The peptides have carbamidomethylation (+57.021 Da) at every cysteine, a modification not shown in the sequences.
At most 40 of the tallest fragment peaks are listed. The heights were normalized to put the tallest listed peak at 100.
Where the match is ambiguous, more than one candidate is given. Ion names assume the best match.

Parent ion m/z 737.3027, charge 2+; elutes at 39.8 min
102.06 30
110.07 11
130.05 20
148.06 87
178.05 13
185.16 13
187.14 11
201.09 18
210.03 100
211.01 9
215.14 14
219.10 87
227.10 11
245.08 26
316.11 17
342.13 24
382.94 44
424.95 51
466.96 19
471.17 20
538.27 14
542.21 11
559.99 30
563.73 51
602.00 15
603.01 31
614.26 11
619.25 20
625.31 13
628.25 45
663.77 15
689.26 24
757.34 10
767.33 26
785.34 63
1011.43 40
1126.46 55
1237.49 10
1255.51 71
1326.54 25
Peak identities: 148.06 y1, 219.10 y2, 689.26 y6, 215.14 b2, 538.27 b4, 625.31 b5, 785.34 b6, 1011.43 b8, 1126.46 b9, 563.73 b9++, 1255.51 b10, 628.25 b10++, 1326.54 b11, 663.77 b11++, 130.05 y1-H2O, 201.09 y2-H2O, 767.33 b6-H2O, 1237.49 b10-H2O, 619.25 b10-H2O++, 187.14 a2, 757.34 a6, 227.10 int(PE), 245.08 int(ED), 316.11 int(DEA), 342.13 int(PED), 471.17 int(PEDE), 542.21 int(PEDEA), 102.06 Imm-E, 110.07 Imm-H
Interpretation: LTWHSCPEDEAQ(deam)
Chance of being right: 99%
PTMs: deamidation on Q12
Theoretical neutral mass: 1472.5878 Da
Matched intensity: 72%
Backbone bonds with an ion: 8 of 11
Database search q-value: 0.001
From protein: Chromobox protein homolog 3 (CBX3, Q13185)
Observed mass: 1472.591 Da
Residues whose order the peaks leave open: L1-T2, W3-H4, P7-E8

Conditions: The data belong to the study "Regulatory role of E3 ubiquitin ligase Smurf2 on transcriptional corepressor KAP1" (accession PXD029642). The sample was sourced from Homo sapiens. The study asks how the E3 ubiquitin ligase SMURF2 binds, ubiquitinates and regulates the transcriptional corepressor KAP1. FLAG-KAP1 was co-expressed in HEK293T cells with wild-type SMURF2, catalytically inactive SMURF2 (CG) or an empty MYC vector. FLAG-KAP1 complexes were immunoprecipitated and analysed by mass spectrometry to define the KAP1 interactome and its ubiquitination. Recorded for this sample: strain: HEK293T; material: cells; genotype: FLAG-KAP1 overexpression. Digestion was done with trypsin. MS instrument: Q Exactive | fragmentation: HCD.